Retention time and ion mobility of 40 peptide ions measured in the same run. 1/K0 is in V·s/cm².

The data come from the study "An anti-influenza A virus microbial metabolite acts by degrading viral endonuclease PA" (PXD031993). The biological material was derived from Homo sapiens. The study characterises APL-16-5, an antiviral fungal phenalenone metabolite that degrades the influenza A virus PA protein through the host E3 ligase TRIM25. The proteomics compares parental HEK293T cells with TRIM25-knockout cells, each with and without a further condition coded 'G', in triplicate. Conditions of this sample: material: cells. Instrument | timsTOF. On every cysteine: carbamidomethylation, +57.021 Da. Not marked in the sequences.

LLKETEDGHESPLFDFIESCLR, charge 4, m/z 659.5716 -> 1/K0 0.814, RT 81.3 min
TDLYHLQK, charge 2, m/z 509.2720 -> 1/K0 0.859, RT 20.9 min
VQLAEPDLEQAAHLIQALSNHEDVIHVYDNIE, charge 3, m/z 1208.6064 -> 1/K0 1.187, RT 87.8 min
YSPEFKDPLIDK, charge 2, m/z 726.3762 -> 1/K0 1.034, RT 44.7 min
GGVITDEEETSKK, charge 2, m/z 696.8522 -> 1/K0 0.989, RT 9.9 min
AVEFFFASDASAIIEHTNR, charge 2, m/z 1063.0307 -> 1/K0 1.292, RT 78.2 min
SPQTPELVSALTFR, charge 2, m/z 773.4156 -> 1/K0 1.034, RT 69.2 min
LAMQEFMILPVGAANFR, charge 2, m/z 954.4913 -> 1/K0 1.157, RT 88.1 min
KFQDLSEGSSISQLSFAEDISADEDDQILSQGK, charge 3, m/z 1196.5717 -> 1/K0 1.139, RT 74.3 min
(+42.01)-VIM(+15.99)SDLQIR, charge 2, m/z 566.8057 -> 1/K0 0.900, RT 53.1 min
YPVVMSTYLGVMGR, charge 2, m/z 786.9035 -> 1/K0 1.054, RT 73.2 min
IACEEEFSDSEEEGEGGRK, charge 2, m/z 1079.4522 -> 1/K0 1.204, RT 19.5 min
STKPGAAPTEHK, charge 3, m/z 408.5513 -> 1/K0 0.765, RT 6.3 min
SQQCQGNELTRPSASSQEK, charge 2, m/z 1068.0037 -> 1/K0 1.169, RT 9.3 min
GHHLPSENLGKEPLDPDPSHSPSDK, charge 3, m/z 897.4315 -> 1/K0 1.006, RT 22.6 min
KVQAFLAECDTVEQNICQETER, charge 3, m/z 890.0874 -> 1/K0 0.989, RT 52.1 min
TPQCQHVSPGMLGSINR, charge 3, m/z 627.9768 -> 1/K0 0.875, RT 32.7 min
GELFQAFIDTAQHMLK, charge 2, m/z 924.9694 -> 1/K0 1.215, RT 87.8 min
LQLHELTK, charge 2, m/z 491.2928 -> 1/K0 0.849, RT 21.4 min
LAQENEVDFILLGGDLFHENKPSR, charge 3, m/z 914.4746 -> 1/K0 1.115, RT 79.8 min
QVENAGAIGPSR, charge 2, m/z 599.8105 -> 1/K0 0.900, RT 14.4 min
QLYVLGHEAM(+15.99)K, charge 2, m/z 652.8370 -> 1/K0 1.007, RT 26.6 min
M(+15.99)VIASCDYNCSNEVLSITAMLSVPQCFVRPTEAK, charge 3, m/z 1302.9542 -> 1/K0 1.172, RT 86.2 min
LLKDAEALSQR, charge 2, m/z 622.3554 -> 1/K0 0.968, RT 21.2 min
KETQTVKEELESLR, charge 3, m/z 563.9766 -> 1/K0 0.897, RT 30.1 min
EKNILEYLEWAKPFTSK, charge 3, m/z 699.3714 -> 1/K0 0.920, RT 77.9 min
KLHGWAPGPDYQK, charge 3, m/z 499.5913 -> 1/K0 0.772, RT 19.5 min
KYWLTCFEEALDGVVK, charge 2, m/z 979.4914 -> 1/K0 1.177, RT 83.7 min
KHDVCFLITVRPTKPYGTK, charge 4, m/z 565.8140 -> 1/K0 0.851, RT 35.1 min
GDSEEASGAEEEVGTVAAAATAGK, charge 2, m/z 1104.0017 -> 1/K0 1.220, RT 48.7 min
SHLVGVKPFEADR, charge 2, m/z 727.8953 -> 1/K0 1.027, RT 24.0 min
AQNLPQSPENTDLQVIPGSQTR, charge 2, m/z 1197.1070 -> 1/K0 1.265, RT 48.6 min
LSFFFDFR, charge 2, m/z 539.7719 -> 1/K0 0.870, RT 83.3 min
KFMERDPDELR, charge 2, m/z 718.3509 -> 1/K0 0.989, RT 17.4 min
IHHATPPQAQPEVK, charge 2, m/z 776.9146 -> 1/K0 1.029, RT 8.3 min
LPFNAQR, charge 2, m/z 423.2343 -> 1/K0 0.797, RT 23.7 min
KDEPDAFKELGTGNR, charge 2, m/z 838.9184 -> 1/K0 1.097, RT 24.4 min
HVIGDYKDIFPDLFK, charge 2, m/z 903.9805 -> 1/K0 1.169, RT 73.3 min
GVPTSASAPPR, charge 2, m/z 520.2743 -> 1/K0 0.882, RT 15.8 min
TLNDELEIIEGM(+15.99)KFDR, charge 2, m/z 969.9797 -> 1/K0 1.198, RT 62.6 min